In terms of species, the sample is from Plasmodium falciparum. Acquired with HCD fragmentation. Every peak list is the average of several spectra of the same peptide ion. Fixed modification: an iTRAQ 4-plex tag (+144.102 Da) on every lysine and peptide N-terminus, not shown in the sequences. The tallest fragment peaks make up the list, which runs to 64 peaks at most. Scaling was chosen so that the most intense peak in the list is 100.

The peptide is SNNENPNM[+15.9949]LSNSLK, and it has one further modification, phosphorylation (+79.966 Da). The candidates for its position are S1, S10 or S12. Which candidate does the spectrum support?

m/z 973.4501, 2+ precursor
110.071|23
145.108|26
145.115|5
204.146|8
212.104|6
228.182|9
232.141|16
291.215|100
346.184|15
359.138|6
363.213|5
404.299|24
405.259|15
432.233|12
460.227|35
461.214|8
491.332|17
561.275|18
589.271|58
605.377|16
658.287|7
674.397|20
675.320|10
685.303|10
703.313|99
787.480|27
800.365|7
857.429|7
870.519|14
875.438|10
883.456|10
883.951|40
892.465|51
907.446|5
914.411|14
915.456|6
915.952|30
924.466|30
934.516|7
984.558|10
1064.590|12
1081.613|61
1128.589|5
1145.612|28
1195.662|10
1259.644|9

The location is S10: SNNENPNM[+15.9949]LS[+79.9663]NSLK. Ion evidence (y(3) at 491.332 and y(4) at 605.377) fits S10, not S12. The assignment to S10 agrees with b(3) at 460.227, b(4) at 589.271 and b(5) at 703.313, while the assignment to S1 does not.

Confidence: 99%
What each peak is: y(1) = 291.215, y(2) = 404.299, y(3) = 491.332, y(4) = 605.377, b(1) = 232.141, b(2) = 346.184, b(3) = 460.227, b(4) = 589.271, b(5) = 703.313, b(6) = 800.365, b(7) = 914.411, y(5)-H3PO4 = 674.397, y(6)-H3PO4 = 787.480, y(7)-H3PO4 = 934.516, y(9)-H3PO4 = 1145.612, y(10)-H3PO4 = 1259.644, b(5)-H2O = 685.303, a(1) = 204.146, a(3) = 432.233, a(4) = 561.275, a(5) = 675.320, parent-H3PO4(2+) = 924.466, internal NP = 212.104, internal PNM[+15.9949] = 359.138, tag ion = 145.108